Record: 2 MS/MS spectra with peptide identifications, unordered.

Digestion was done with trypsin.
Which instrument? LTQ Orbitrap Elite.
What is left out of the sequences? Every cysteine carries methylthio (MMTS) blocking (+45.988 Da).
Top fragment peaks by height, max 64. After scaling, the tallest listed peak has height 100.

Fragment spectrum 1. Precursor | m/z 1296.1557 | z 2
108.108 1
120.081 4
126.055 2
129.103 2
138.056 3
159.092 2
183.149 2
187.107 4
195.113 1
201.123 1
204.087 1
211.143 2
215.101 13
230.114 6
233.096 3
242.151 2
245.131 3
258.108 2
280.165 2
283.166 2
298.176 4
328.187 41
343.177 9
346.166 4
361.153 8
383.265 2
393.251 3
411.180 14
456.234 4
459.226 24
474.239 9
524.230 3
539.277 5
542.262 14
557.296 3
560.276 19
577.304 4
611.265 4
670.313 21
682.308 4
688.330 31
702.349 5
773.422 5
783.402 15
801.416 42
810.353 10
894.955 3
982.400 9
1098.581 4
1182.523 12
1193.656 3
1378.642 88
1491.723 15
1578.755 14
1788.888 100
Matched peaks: y17 1788.888, y13 1378.642, y14 1491.723, y15 1578.755, y11 1182.523, y7 810.353, y9 982.400, LMTQ internal 474.239, MTQ internal 361.153, TQ internal 230.114, b6 702.349, y6 682.308, VS internal 187.107, y5 611.265, PLS internal 298.176, LM internal 245.131, MT internal 233.096, y17 2+ 894.955, y4 524.230, PLS-H2O internal 280.165, PL internal 211.143, PL-CO internal 183.149, a2 201.123
Match: DILMTQTPLSLPVSLGDQASISCR
Confidence: 0.90
Lower-ranked matches: none found

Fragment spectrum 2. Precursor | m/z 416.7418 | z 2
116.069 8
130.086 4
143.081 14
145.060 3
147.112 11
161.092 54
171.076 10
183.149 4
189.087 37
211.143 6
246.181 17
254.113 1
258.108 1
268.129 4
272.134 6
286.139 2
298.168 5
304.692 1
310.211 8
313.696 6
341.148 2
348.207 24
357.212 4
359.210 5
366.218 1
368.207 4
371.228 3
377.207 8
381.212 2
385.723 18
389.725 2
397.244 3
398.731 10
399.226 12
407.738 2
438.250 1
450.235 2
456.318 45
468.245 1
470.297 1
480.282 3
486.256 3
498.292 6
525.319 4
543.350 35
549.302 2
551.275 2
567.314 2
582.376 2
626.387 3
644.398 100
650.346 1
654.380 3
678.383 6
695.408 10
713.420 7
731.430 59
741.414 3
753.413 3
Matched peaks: y6 644.398, y7 731.430, a2 161.092, y4 456.318, b2 189.087, y5 543.350, y2 246.181, TSPI internal 399.226, y1 147.112, b2-H2O 171.076, PIV internal 310.211, y7-H2O 713.420, y6-H2O 2+ 313.696, PI internal 211.143, TSP-H2O internal 268.129, y1-NH3 130.086, PI-CO internal 183.149, y7-H2O 2+ 357.212, SPIV internal 397.244, y6-H2O 626.387, TSP internal 286.139, precursor-H2O 2+ 407.738, y7 2+ 366.218
Match: TSTSPIVK
Confidence: 0.95
Lower-ranked matches: none found